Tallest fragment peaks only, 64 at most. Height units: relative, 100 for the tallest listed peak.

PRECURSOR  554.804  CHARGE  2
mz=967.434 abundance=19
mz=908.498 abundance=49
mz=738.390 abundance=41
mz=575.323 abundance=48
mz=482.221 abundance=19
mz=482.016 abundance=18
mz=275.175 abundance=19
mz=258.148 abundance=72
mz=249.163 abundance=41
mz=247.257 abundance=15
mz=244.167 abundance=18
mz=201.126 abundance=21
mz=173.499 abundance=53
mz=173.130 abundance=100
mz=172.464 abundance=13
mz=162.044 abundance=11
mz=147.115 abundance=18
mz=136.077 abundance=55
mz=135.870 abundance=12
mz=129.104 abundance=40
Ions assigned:
mz,ion
129.104,y1-H2O
136.077,immonium Y
147.115,y1
173.130,a2
201.126,b2
258.148,b3
275.175,y2
575.323,y5
738.390,y6
908.498,y8
Matches:
1. SLGLYGKDQK (99%)
Mods: none
Chemical formula: C49H81N13O16
Calculated mass: 1107.5924 Da
Matched intensity: 68%
Backbone bonds with an ion: 6 of 9
Residues whose order the peaks leave open: S1-L2, G6-D8

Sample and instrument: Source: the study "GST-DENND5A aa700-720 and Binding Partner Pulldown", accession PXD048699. Origin (species): Rattus norvegicus. Digestion enzyme: trypsin. Spectra from Orbitrap Fusion.